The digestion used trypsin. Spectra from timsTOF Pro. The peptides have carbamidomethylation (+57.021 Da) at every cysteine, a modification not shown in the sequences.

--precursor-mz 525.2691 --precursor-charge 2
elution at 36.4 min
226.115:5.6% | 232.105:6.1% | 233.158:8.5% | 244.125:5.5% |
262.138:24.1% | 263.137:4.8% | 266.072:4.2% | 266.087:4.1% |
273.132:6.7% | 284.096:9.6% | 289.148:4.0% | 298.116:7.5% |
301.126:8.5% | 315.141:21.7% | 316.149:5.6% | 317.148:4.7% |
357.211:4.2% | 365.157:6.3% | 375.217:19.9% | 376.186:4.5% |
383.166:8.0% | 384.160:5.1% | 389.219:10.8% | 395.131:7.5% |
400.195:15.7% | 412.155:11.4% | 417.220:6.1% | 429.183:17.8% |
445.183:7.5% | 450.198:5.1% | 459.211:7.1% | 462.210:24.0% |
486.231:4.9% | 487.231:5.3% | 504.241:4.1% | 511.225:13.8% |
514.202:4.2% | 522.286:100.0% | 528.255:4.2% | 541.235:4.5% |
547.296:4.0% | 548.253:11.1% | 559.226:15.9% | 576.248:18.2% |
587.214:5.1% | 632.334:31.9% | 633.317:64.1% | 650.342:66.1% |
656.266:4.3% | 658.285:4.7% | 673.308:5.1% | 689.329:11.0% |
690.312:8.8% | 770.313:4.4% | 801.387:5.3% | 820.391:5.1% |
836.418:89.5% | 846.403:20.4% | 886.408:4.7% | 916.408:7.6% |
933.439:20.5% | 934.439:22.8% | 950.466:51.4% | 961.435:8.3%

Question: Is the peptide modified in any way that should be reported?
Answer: No, none.

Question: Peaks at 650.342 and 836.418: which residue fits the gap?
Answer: The gap comes to 186.076. The residue that fits is tryptophan (W), residue mass 186.079.

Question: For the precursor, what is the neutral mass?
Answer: (m/z − 1.00728) × 2 = 1048.524 Da.

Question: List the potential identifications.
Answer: VNWQFIDK
Probability correct: 99%

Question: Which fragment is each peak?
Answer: 244.125: y2-H2O | 262.138: y2 | 273.132: int(NW-CO) | 301.126: int(NW) | 315.141: int(WQ) | 357.211: y3-H2O | 375.217: y3 | 383.166: b3-NH3 | 400.195: b3 | 429.183: int(NWQ) | 462.210: int(WQF) | 504.241: int(QFID) | 511.225: b4-NH3 | 522.286: y4 | 528.255: b4 | 576.248: int(NWQF) | 632.334: y5-H2O | 633.317: y5-NH3 | 650.342: y5 | 658.285: b5-NH3 | 836.418: y6 | 886.408: b7-NH3 | 933.439: y7-NH3 | 934.439: y7-NH3+i | 950.466: y7